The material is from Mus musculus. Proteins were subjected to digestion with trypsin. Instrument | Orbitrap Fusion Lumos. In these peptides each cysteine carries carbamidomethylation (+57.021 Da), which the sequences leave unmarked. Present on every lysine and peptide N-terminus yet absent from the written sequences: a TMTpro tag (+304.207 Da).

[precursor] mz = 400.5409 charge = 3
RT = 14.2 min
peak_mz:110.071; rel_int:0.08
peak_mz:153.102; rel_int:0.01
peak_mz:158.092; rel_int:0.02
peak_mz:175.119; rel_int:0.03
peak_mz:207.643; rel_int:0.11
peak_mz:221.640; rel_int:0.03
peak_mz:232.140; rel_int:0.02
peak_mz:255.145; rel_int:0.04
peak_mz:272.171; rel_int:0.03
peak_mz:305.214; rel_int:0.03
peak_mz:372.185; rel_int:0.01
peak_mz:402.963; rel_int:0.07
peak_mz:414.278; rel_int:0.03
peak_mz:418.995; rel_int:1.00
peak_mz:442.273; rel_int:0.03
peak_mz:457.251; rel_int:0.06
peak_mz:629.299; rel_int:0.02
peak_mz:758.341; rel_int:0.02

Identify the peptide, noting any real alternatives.
HEGDANPR [99%]

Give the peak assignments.
y1 175.119, y2 272.171, y4 457.251, y6 629.299, y7 758.341, b1 442.273, b1^2+ 221.640, b4^2+ 372.185, y1-17 158.092, y2-17 255.145, a1 414.278, imm(H) 110.071, cleaved tag 305.214

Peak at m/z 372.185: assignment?
The peak at m/z 372.185 comes from b4^2+, that is, the first 4 residues (HEGD), charge 2+.

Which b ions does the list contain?
b1 and b4.

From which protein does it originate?
MAGUK p55 subfamily member 7 (Mpp7, Q8BVD5), residues 277 to 284.

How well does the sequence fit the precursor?
Since the calculated m/z is 400.5411, the error works out to -0.6 ppm.